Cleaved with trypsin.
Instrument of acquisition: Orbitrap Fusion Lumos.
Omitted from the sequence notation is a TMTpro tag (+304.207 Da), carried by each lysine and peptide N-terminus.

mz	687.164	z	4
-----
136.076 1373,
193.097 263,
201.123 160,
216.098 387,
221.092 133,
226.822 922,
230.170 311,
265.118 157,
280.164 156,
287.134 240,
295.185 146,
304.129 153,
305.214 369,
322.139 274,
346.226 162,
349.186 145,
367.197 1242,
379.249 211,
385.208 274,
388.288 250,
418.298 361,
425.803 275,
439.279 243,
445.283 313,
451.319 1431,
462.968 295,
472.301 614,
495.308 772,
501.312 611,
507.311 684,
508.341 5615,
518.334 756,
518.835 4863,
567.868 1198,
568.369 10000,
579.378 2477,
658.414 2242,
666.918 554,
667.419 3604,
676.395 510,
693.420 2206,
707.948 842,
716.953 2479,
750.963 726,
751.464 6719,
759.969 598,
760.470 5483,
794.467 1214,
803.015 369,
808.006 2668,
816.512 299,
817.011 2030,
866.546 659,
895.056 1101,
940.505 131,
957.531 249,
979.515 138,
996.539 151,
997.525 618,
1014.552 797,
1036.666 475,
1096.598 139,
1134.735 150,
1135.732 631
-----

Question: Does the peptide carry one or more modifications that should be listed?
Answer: None.

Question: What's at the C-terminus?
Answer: K, lysine.

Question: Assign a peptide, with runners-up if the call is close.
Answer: IKADVPTVSLVGYTNAGK - near certain, 99%

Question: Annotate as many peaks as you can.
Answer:
ion	m/z
y1	451.319
y2	508.341
y3	579.378
y4	693.420
y5	794.467
y6	957.531
y7	1014.552
b1	418.298
b2 2+	425.803
b4	1036.666
b4 2+	518.835
b5	1135.732
b5 2+	568.369
b7 2+	667.419
b8 2+	716.953
b9 2+	760.470
b10 2+	817.011
b11 2+	866.546
b12 2+	895.056
y4-NH3	676.395
y6-NH3	940.505
y7-H2O	996.539
y7-NH3	997.525
y8-NH3	1096.598
b7-H2O 2+	658.414
b8-H2O 2+	707.948
b9-H2O 2+	751.464
b10-H2O 2+	808.006
GY-CO internal	193.097
TV internal	201.123
TN internal	216.098
GY internal	221.092
YT internal	265.118
TNA internal	287.134
GYT-H2O internal	304.129
GYT internal	322.139
PTVS internal	385.208
imm. Y	136.076
tag ion	305.214